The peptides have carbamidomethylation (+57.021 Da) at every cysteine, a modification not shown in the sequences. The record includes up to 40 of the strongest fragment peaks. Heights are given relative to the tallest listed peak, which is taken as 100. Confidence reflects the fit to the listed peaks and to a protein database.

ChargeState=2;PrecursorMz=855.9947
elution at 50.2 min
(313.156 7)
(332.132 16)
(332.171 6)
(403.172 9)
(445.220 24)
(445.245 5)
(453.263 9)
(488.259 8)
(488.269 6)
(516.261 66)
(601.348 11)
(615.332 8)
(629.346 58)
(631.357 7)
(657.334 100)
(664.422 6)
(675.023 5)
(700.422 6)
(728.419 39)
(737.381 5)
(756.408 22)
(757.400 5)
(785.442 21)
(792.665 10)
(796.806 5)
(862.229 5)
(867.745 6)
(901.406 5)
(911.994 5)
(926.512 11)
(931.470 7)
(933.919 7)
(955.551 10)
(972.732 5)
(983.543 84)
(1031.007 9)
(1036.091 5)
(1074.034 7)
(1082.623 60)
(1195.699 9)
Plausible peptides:
1) LAM[Oxidation]LAIVGAVVPDIQGK: 99%
PTMs: oxidation on M3; Calculated monoisotopic mass: 1709.9750 Da; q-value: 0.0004; From protein: Chloroplast light-harvesting complex I protein (Lhca7, A8HPD3); Location: 212-228; Observed mass: 1709.975 Da; Order taken from the database: L1-M3, A9-V10, P12-K17
What each peak is:
332.171	b3
445.245	b4
516.261	b5
629.346	b6
657.334	y6
664.422	b7-64
700.422	a7
728.419	b7
756.408	y7
757.400	y7+i
785.442	b8
926.512	y9
955.551	b10
983.543	y10
1082.623	y11
1195.699	y12

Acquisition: Organism of origin: Euglena gracilis. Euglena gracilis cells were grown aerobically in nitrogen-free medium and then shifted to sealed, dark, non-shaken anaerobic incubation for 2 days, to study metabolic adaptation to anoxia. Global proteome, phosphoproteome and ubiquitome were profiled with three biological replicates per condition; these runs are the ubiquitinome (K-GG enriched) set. Experimental condition: strain: NIES-48; material: cells; treatment: aerobic; medium: nitrogen-free modified Cramer-Myers medium pH 3.5; extract: K-epsilon-GG ubiquitin remnant peptide enrichment; method: timsTOF HT, 60 min gradient, DDA. Proteins were cut into peptides with trypsin.